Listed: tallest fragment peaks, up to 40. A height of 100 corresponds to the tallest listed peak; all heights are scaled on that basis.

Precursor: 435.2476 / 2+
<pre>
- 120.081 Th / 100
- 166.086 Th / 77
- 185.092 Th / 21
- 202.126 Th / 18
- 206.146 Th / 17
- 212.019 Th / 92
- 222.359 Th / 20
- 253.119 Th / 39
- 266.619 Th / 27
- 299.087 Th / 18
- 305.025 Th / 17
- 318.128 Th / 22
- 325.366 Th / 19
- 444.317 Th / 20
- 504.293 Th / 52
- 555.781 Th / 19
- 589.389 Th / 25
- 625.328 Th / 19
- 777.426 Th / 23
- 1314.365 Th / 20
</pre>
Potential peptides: {"RISFISF": "probable"}
Mods: none; Formula: C42H64N10O10; Theoretical neutral mass: 868.4807 Da; Precursor error: -0.0 ppm; Matched intensity: 40%; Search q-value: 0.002; From protein: Gluconokinase (gntK, P12011); Protein positions: 70-76; Termini: one end was not made by the enzyme; Order not shown by the fragments: R1-F4
Annotated peaks: {"166.086": "y1 +F", "253.119": "y2 +S", "504.293": "b4", "120.081": "imm F"}

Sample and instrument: The sample derives from Bacillus subtilis subsp. subtilis str. 168. Recorded for this sample: strain: 168. The peptides come from proteins digested with trypsin. What were the spectra measured on? Q Exactive.